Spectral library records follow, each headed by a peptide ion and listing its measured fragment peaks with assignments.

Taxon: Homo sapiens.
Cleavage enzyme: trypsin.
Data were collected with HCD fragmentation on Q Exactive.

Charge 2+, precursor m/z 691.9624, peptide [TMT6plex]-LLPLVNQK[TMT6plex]
    103.067 (2)
    110.071 (3)
    120.081 (4)
    173.150 (5)
    175.157 (6)
    183.149 (5) = int LP-CO
    186.153 (4)
    188.160 (7)
    211.144 (6) = int LP
    229.167 (4)
    230.170 (100) = intact tag
    248.181 (8)
    310.213 (3) = int PLV
    315.260 (26) = a1
    342.270 (4)
    343.254 (64) = b1
    349.244 (9)
    376.276 (27) = y1
    377.238 (16)
    428.344 (10) = a2
    448.315 (3)
    455.335 (2)
    456.339 (43) = b2
    464.299 (2) = y6^2+
    473.328 (5)
    476.308 (7)
    487.307 (3) = y2-NH3
    489.361 (6)
    504.335 (10) = y2
    529.336 (2)
    553.395 (3) = b3
    590.351 (8)
    601.351 (3) = y3-NH3
    618.378 (23) = y3
    636.434 (4)
    638.481 (3) = a4
    658.409 (4)
    663.401 (2)
    666.477 (9) = b4
    683.441 (3)
    683.915 (3)
    717.447 (13) = y4
    748.420 (5)
    765.548 (5) = b5
    770.460 (2)
    794.496 (5)
    830.530 (4) = y5
    867.493 (5)
    879.589 (3) = b6
    895.483 (7)
    896.475 (2)
    908.542 (7)
    910.555 (5) = y6-NH3
    927.583 (49) = y6
    1007.615 (7)
    1008.590 (6)
    1040.667 (11) = y7
    1154.696 (4)
    1208.723 (3)
    1209.732 (3)
    1224.760 (4)
    1225.778 (14)
    1226.745 (18)
    1229.738 (8)
How sure: 0.99

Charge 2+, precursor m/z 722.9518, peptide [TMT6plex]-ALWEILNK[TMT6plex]
    100.097 (1)
    110.072 (2)
    120.081 (2)
    141.103 (1)
    159.092 (4) = imm W
    173.150 (3)
    175.157 (5)
    186.154 (5)
    188.160 (7)
    229.168 (3)
    230.171 (100) = intact tag
    248.181 (2)
    272.177 (2)
    272.211 (2)
    273.213 (26) = a1
    300.176 (3)
    300.203 (2)
    301.208 (64) = b1
    313.245 (3)
    316.130 (4) = int WE
    330.271 (3)
    333.194 (2)
    376.276 (25) = y1
    386.297 (16) = a2
    413.298 (2)
    414.292 (52) = b2
    429.214 (7) = int LWE
    473.295 (5) = y2-NH3
    490.319 (32) = y2
    556.379 (3)
    572.375 (11) = a3
    600.371 (26) = b3
    603.403 (37) = y3
    700.436 (2)
    701.419 (11) = a4
    713.947 (3) = parent-H2O^2+
    714.439 (5) = parent-NH3^2+
    716.487 (26) = y4
    728.407 (3)
    729.414 (64) = b4
    814.502 (6) = a5
    827.523 (3) = y5-H2O
    828.512 (2) = y5-NH3
    841.502 (3)
    842.499 (33) = b5
    845.530 (23) = y5
    927.589 (2) = a6
    955.582 (16) = b6
    1014.589 (2) = y6-NH3
    1031.611 (23) = y6
    1069.626 (7) = b7
    1070.615 (9)
    1087.632 (6)
    1127.668 (2) = y7-NH3
    1144.699 (12) = y7
    1215.729 (7)
    1269.741 (3)
    1270.746 (5)
    1271.765 (5)
    1286.767 (7)
    1287.770 (25)
How sure: 0.99

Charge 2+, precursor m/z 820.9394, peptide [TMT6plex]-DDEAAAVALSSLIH
    101.071 (16)
    102.056 (24) = imm E
    110.072 (77) = imm H
    120.081 (61)
    136.076 (44)
    143.118 (12)
    156.077 (100) = y1
    159.092 (9)
    171.112 (8)
    175.120 (19)
    182.081 (9)
    183.113 (6)
    183.149 (8)
    201.124 (7)
    213.087 (9)
    230.114 (11)
    230.171 (54) = intact tag
    247.108 (8)
    269.161 (17) = y2
    292.130 (21)
    293.113 (11)
    301.208 (8)
    314.196 (8)
    345.198 (10) = b1
    366.175 (7)
    376.276 (33)
    401.694 (17)
    451.227 (25)
    460.228 (12) = b2
    463.310 (10)
    486.747 (19)
    490.323 (9)
    522.278 (7)
    527.373 (6)
    571.365 (9)
    589.270 (9) = b3
    592.351 (11)
    627.380 (8)
    651.322 (13)
    660.304 (10) = b4
    684.449 (7)
    691.413 (6)
    699.389 (10)
    731.343 (29) = b5
    734.356 (9)
    752.367 (33)
    779.388 (8)
    802.381 (66) = b6
    812.474 (9)
    823.448 (9)
    833.421 (10)
    851.437 (36)
    856.495 (7)
    876.401 (11)
    901.448 (35) = b7
    941.505 (8)
    965.489 (6)
    972.488 (41) = b8
    998.505 (28)
    1070.556 (11)
    1085.570 (14) = b9
    1161.567 (7)
    1218.583 (9)
    1241.604 (8)
How sure: 0.99